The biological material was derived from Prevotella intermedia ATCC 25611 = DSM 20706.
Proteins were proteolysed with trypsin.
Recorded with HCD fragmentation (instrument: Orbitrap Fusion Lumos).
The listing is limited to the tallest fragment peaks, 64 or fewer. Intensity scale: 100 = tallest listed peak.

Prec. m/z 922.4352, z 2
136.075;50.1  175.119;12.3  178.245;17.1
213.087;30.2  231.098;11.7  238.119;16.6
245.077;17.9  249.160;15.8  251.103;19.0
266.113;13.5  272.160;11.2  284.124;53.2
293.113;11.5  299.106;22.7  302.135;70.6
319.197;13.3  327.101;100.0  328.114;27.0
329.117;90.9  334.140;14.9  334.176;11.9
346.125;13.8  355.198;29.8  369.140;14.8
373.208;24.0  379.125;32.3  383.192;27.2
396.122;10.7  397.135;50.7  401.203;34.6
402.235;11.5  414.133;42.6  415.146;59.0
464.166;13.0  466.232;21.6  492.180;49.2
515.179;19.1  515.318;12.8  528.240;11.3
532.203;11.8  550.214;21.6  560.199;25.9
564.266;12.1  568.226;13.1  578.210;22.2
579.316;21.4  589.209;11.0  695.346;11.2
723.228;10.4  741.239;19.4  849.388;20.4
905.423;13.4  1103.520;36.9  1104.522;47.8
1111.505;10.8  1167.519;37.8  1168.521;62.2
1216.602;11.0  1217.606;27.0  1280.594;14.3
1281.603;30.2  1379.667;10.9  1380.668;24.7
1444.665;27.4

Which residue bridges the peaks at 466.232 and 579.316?
The distance between the peaks is 113.084, which fits the residue mass of leucine or isoleucine (L/I), 113.084.

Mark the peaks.
319.20 (y3+ +TAK) | 466.23 (y4+ +M[Oxidation]) | 579.32 (y5+ +I) | 1167.52 (y11+) | 1280.59 (y12+ +I) | 231.10 (b2+ +ET) | 302.14 (b3+ +A) | 401.20 (b4+ +V) | 564.27 (b5+ +Y) | 402.24 (y4-CH4SO+) | 515.32 (y5-CH4SO+) | 1103.52 (y11-CH4SO+) | 1216.60 (y12-CH4SO+) | 1379.67 (y13-CH4SO+) | 213.09 (b2-H2O+) | 284.12 (b3-H2O+) | 383.19 (b4-H2O+) | 373.21 (a4+) | 272.16 (internal TAV) | 334.18 (internal AVY) | 136.08 (imm. Y) | 1104.52 (y11-CH4SO+ isotope)

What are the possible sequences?
* ETAVYIGDSDVDIM[Oxidation]TAK 0.99

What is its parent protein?
phosphoglycolate phosphatase (D2S45_09600, A0A424Z5H9), residues 161 to 177 (other genes whose proteins hold it: 12).

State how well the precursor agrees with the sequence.
The mass error is +0.1 ppm, as the calculated m/z is 922.4351.